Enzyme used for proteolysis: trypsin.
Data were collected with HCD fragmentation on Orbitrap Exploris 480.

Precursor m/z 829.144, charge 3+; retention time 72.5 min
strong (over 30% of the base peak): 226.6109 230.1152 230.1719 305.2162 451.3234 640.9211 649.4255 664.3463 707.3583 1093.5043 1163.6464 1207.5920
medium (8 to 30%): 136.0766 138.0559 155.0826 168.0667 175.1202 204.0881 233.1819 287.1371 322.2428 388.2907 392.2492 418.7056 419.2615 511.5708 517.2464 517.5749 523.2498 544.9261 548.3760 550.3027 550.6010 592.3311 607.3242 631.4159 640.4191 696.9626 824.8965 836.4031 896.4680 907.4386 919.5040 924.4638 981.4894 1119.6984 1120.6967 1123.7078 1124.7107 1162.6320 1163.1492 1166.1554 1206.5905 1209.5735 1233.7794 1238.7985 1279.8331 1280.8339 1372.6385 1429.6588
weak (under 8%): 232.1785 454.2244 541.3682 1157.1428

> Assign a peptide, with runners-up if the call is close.
[+304.2071]-SAEDEAADLPTK[+304.2071]PTK[+304.2071]
Probability: 99%

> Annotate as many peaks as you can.
649.4255: y3
1093.5043: b8
305.2162: whole tag
707.3583: b4
451.3234: y1
640.9211: y6²⁺ isotope
1207.5920: b9 isotope
640.4191: y6²⁺
836.4031: b5
1206.5905: b9
696.9626: y7²⁺
631.4159: y3-H2O
907.4386: b6
1279.8331: y6
592.3311: b3
392.2492: b1
541.3682: y4²⁺

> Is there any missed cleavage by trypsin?
No missed sites.

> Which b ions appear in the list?
b1, b3, b4, b5, b6, b8 and b9.

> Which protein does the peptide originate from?
PEST proteolytic signal-containing nuclear protein (Pcnp, Q6P8I4), residues 53 to 67.